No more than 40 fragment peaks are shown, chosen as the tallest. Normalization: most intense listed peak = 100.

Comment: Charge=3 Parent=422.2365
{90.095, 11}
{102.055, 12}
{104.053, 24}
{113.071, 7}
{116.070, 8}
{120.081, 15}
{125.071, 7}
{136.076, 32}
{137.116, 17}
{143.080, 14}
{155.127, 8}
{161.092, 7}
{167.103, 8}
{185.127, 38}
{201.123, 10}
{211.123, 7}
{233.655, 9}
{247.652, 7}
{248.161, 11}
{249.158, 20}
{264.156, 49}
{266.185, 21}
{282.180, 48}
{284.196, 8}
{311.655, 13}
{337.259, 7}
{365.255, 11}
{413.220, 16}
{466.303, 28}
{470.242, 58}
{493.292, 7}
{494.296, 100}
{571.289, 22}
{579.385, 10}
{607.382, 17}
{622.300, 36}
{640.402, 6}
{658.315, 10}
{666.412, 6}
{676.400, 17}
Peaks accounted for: y_1 at 185.127, y_2 at 282.180, y_3 at 413.220, y_4 at 470.242, y_5 at 571.289, y_6 at 658.315, b_2 at 266.185, b_3 at 365.255, b_4 at 494.296, b_4++ at 247.652, b_5 at 607.382, b_2-NH3 at 249.158, b_6-H2O at 676.400, a_3 at 337.259, a_4 at 466.303, a_5 at 579.385, int(LS) at 201.123, Imm-E at 102.055, Imm-M at 104.053
Match: VR[+10.0083]VELSTGMPR[+10.0083]
Posterior probability: 0.99
PTMs: a heavy SILAC label on R2 and a heavy SILAC label on R11
Molecular formula: C40[13C]12H93N9[15N]8O16S
Monoisotopic mass: 1263.6872 Da
Error: +0.3 ppm
Intensity explained: 62%
Protein match: Serine/arginine-rich splicing factor 7 (SRSF7, Q16629)
Position in protein: 77-87
Taxon: Homo sapiens
Precursor neutral mass: 1263.688 Da

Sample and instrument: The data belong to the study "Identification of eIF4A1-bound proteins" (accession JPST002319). Species sampled: Homo sapiens. Conditions of this sample: strain: HEK293; material: cells; extract: streptavidin pulldown; silac mix: light naive cells vs heavy SBP-tagged eIF4A1-expressing cells. The peptides result from digestion with trypsin. Spectra from Q Exactive.